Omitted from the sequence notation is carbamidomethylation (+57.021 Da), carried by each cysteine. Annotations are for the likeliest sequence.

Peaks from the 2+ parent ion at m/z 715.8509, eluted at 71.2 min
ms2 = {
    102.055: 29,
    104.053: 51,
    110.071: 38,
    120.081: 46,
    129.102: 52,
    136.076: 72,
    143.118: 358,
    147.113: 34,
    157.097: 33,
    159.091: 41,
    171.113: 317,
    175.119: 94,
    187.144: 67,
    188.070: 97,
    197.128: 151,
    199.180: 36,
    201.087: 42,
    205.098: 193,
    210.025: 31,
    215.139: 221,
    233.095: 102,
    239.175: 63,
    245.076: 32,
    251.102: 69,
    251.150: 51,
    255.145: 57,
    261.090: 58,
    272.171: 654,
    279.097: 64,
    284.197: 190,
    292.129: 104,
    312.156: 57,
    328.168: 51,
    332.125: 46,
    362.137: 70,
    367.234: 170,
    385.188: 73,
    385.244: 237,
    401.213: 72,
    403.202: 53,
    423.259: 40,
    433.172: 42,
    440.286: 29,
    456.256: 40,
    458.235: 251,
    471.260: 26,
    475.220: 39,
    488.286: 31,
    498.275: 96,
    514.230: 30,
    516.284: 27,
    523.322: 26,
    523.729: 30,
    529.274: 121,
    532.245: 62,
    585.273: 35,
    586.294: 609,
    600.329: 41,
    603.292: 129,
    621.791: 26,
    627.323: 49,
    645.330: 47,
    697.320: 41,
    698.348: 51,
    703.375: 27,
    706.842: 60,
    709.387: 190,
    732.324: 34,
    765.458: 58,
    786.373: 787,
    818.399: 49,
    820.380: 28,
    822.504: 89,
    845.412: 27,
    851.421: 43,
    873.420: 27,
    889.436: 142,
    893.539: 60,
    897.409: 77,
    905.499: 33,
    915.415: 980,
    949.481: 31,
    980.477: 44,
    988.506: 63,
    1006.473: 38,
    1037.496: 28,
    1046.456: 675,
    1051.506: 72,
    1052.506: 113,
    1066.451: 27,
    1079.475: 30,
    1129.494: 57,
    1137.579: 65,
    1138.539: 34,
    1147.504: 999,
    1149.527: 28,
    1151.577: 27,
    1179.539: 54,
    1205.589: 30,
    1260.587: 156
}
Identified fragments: 175.12 (y1 +R), 272.17 (y2 +P), 401.21 (y3 +E), 458.24 (y4 +G), 529.27 (y5 +A), 586.29 (y6 +G), 786.37 (y8 +AE), 915.42 (y9 +E), 1046.46 (y10 +M), 523.73 (y10 2+), 1147.50 (y11 +T), 1260.59 (y12 +I), 171.11 (b2 +GI), 284.20 (b3 +I), 385.24 (b4 +T), 516.28 (b5 +M), 645.33 (b6 +E), 845.41 (b8 +AE), 255.15 (y2-NH3), 697.32 (y7-H2O), 897.41 (y9-H2O), 1129.49 (y11-H2O), 621.79 (y12-H2O 2+), 367.23 (b4-H2O), 498.28 (b5-H2O), 698.35 (b7-H2O), 143.12 (a2), 488.29 (a5), 706.84 (parent-H2O 2+), 187.14 (int(IT-CO)), 197.13 (int(IT-H2O)), 201.09 (int(EA)), 205.10 (int(TM-CO)), 215.14 (int(IT)), 233.10 (int(TM)), 261.09 (int(ME)), 332.13 (int(MEA)), 362.14 (int(TME)), 433.17 (int(TMEA)), 475.22 (int(ITME)), 102.06 (imm(E)), 104.05 (imm(M))
Call: GIITMEAEGAGEPR
Estimated confidence: 0.99
Other contenders: none close
Modifications: none
Molecular formula: C59H99N17O22S
Mass error: +0.1 ppm
Residues the ladder does not order: G1-I2, A7-E8

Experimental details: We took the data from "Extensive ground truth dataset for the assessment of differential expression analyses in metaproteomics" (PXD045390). Digestion: trypsin. Fragmentation by HCD; spectra measured on Orbitrap Exploris 480.